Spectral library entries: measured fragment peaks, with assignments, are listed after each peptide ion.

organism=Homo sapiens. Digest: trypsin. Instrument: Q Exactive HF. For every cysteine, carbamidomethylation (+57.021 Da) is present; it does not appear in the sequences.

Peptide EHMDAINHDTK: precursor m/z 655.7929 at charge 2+
147.113 -> 0.05 <y1>; 150.776 -> 0.04; 166.061 -> 0.07; 176.082 -> 0.10; 221.103 -> 0.46; 230.151 -> 0.05 <y2-H2O>; 235.081 -> 0.04; 239.114 -> 0.07 <a2>;
248.161 -> 0.30 <y2>; 249.098 -> 1.00 <b2-H2O>; 252.111 -> 0.05; 253.092 -> 0.07 <internal HD>; 267.108 -> 0.77 <b2>; 269.105 -> 0.09 <internal HM>; 350.109 -> 0.04; 363.188 -> 0.08 <y3>;
380.137 -> 0.06 <b3-H2O>; 398.149 -> 0.18 <b3>; 480.217 -> 0.05 <internal INHD>; 487.043 -> 0.04; 495.164 -> 0.20 <b4-H2O>; 499.634 -> 0.04; 500.247 -> 0.07 <y4>; 532.744 -> 0.05;
551.256 -> 0.05; 566.201 -> 0.16 <b5-H2O>; 584.210 -> 0.04 <b5>; 614.285 -> 0.09 <y5>; 682.296 -> 0.05; 727.371 -> 0.05 <y6>; 797.311 -> 0.05; 798.408 -> 0.19 <y7>;
913.435 -> 0.33 <y8>; 914.424 -> 0.06; 1026.459 -> 0.05 <y9-H2O>; 1044.473 -> 0.59 <y9>
Confidence: high, 99%